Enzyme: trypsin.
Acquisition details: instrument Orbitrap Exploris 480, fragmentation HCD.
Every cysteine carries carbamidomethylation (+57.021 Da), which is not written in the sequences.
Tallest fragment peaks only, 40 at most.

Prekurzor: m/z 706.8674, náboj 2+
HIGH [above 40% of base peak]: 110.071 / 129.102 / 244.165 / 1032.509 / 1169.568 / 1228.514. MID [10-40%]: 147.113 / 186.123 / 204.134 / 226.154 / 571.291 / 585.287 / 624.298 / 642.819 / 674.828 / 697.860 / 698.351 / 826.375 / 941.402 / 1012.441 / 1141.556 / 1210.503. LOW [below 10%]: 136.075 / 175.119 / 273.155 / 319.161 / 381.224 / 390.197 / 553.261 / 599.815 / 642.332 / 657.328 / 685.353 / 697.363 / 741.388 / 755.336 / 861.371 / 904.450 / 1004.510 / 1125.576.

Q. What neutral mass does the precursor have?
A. In daltons, 1411.720, from (m/z − 1.00728) × 2.

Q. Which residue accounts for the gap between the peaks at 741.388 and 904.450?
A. The observed gap, 163.062, agrees with the residue mass of tyrosine (Y), 163.063.

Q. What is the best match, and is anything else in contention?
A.
1. INLRDEYQHPK (confidence 99%)

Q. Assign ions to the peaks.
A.
  110.071 H immonium
  129.102 y1-H2O
  136.075 Y immonium
  147.113 y1
  226.154 y2-H2O
  244.165 y2
  381.224 y3
  585.287 b9++
  697.860 p-H2O++
  698.351 p-NH3++
  741.388 b6
  904.450 b7
  1004.510 a8
  1032.509 b8
  1169.568 b9
Apparently also in the isolation window: GKSEADAMAYADGK/2 at m/z 707.32, with b2 186.123, y2 204.134, b3 273.155, y3 319.161, y4 390.197, y5 553.261, y6 624.298, y7 755.336, y8 826.375, b9 861.371, y9 941.402, y10 1012.441, b12 1210.503, y12 1228.514